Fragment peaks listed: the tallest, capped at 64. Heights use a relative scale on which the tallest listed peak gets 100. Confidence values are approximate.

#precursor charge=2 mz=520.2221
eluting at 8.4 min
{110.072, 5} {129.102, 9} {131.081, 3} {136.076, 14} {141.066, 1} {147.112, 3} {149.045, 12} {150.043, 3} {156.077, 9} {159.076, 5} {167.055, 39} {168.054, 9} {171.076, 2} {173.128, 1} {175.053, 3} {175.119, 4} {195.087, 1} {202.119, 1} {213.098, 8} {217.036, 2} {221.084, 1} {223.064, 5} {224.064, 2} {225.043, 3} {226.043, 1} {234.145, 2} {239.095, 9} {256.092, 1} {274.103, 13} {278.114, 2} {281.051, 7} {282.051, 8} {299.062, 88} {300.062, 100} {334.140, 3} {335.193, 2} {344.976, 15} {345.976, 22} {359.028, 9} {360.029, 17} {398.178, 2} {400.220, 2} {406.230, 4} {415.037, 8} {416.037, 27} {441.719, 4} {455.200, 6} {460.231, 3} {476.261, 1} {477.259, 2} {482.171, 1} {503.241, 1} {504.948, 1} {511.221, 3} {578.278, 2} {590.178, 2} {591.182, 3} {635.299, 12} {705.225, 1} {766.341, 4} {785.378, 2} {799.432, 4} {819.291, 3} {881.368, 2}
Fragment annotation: 129.102 is y1-18 | 131.081 is a2 | 141.066 is b2-18 | 147.112 is y1 | 159.076 is b2 | 256.092 is b3-18 | 274.103 is b3 | 335.193 is y3 | 406.230 is y4 | 503.241 is y5-18 | 511.221 is precursor-18^2 | 578.278 is y6 | 635.299 is y7 | 766.341 is y8 | 881.368 is y9
Peptide: TGDMGGN[Deamidated]ASTK, strong, 85%
Error: +0.8 ppm | Intensity explained: 12% | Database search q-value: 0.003 | Source protein: Isocitrate dehydrogenase [NAD] subunit 1, mitochondrial (A0A0F7SHY1) | Stretches of unproven order: T1-G2, G6-N7, S9-T10

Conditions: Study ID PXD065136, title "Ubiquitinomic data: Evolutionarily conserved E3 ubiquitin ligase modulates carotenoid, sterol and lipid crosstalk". The biological source of the sample is Phaffia rhodozyma. Protease: trypsin. Run on Q Exactive HF-X, fragmented with HCD.